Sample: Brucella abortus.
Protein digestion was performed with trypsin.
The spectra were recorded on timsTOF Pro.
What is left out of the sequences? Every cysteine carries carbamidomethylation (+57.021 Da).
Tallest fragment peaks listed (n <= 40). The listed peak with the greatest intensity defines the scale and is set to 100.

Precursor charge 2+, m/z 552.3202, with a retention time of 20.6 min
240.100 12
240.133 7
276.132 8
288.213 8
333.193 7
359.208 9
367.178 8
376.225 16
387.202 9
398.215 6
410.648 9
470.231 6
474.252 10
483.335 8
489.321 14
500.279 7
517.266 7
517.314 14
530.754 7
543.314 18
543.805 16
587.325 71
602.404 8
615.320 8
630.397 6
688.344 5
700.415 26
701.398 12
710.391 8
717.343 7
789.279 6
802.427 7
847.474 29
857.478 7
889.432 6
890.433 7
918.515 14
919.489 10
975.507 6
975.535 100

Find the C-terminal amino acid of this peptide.
R, arginine.

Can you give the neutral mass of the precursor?
1102.626 Da [(m/z − 1.00728) × 2].

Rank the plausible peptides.
KGAFLINNAR
Posterior probability: 99%
Runners-up: -

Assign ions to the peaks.
* 240.133 = b3-NH3
* 276.132 = GAF internal
* 387.202 = b4-NH3
* 489.321 = a5
* 517.314 = b5
* 543.314 = prec-H2O++
* 543.805 = prec-NH3++
* 587.325 = y5
* 602.404 = a6
* 630.397 = b6
* 700.415 = y6
* 847.474 = y7
* 918.515 = y8
* 975.535 = y9

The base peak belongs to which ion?
mz=975.535; ion=y9; description=the last 9 residues (GAFLINNAR), charge 1+

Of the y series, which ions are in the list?
y5, y6, y7, y8 and y9.

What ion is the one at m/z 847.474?
The ion y7 gives the peak at m/z 847.474; it corresponds to the last 7 residues (FLINNAR), charge 1+.

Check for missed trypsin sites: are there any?
Missed cleavage count: 1; located after K1.